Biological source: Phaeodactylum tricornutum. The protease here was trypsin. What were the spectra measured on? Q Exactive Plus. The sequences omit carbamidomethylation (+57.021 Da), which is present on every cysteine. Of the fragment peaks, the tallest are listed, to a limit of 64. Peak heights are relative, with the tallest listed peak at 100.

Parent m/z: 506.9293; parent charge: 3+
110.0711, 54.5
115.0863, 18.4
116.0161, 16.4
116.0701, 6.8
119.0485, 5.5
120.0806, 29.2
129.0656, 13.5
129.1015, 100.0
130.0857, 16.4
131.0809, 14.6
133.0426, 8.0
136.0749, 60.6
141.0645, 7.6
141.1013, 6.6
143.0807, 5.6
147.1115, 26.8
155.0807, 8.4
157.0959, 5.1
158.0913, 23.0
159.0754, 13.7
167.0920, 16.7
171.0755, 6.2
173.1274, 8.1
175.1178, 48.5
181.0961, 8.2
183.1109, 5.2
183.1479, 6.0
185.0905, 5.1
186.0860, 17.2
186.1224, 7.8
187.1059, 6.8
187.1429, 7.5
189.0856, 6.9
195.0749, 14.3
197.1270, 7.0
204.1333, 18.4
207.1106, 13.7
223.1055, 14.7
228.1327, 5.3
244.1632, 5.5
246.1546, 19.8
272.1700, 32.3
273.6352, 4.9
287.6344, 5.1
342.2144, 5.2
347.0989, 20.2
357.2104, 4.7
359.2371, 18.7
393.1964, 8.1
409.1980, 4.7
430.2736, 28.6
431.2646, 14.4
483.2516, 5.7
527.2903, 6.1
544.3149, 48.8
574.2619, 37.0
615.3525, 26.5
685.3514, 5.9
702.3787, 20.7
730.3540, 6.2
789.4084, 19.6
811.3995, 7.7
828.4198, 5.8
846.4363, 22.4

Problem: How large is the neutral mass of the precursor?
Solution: Applying (m/z − 1.00728) × 3 yields 1517.766 Da.

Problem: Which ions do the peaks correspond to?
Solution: 133.04 -> imm(C(cam)) | 158.09 -> y_1-NH3 | 175.12 -> y_1 | 246.15 -> y_2 | 287.63 -> b_5^2+ | 342.21 -> y_3-NH3 | 347.10 -> int EGC | 357.21 -> b_3 | 359.24 -> y_3 | 409.20 -> b_8^2+ | 430.27 -> y_4 | 527.29 -> y_5-NH3 | 544.31 -> y_5 | 574.26 -> b_5 | 615.35 -> y_6 | 685.35 -> y_7-NH3 | 702.38 -> y_7 | 730.35 -> b_7 | 789.41 -> y_8 | 828.42 -> y_9-H2O | 846.44 -> y_9

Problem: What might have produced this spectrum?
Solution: KVEGCVGSSANALAR
Assignment confidence: 99%

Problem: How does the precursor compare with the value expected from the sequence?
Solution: +2.7 ppm, based on a calculated m/z of 506.9280.

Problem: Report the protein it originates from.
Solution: Thioredoxin domain-containing protein (PHATRDRAFT_56519, B7G445), residues 209 to 223.

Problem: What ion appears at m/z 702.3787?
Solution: The signal at m/z 702.3787 is annotated y_7: the last 7 residues (SANALAR), charge 1+.